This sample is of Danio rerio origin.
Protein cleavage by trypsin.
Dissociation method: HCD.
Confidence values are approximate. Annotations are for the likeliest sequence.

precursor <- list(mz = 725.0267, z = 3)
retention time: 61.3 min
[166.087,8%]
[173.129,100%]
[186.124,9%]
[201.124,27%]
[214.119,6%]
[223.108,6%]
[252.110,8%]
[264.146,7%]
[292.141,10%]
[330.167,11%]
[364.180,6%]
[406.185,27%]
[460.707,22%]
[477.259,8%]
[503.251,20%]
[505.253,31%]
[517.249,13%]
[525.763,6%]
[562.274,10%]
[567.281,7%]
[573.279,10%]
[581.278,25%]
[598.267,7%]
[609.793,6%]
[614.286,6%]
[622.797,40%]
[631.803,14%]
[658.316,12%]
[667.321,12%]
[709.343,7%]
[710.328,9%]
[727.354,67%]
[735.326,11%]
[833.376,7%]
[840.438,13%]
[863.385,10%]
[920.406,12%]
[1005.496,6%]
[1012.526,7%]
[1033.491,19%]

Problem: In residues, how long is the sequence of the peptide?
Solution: Residues: 20.

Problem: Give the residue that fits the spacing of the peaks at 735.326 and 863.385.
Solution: Observed 128.059, residue mass 128.059, matched to glutamine (Q).

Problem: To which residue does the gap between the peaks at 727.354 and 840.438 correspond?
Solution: A residue mass of 113.084, that of leucine or isoleucine (L/I), matches the observed gap of 113.084.

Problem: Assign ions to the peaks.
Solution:
| m/z | ion |
|---|---|
| 166.087 | y1 |
| 173.129 | a2 |
| 186.124 | int(NV-CO) |
| 201.124 | b2 |
| 214.119 | int(NV) |
| 223.108 | y2 |
| 252.110 | int(HN) |
| 292.141 | int(PGH) |
| 330.167 | b3 |
| 364.180 | y7++ |
| 406.185 | int(PGHN) |
| 460.707 | b8++ |
| 505.253 | int(PGHNV) |
| 517.249 | b9++ |
| 562.274 | int(PGHNVG) |
| 573.279 | y5 |
| 581.278 | b10++ |
| 598.267 | b5 |
| 622.797 | b11-H2O++ |
| 631.803 | b11++ |
| 658.316 | b12-H2O++ |
| 667.321 | b12++ |
| 710.328 | y7-NH3 |
| 727.354 | y7 |
| 735.326 | b6 |
| 840.438 | y8 |
| 863.385 | b7 |
| 920.406 | b8 |
| 1005.496 | a9 |
| 1012.526 | y10 |
| 1033.491 | b9 |

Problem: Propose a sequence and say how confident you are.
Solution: SIEMHHQGLQTALPGHNVGF
Probability correct: 99%

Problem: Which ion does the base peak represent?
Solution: Assignment for m/z 173.129: a2, i.e. the first 2 residues (SI), charge 1+, minus CO.

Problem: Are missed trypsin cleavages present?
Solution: No site was missed.

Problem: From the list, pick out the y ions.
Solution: y1, y2, y5, y7, y8 and y10.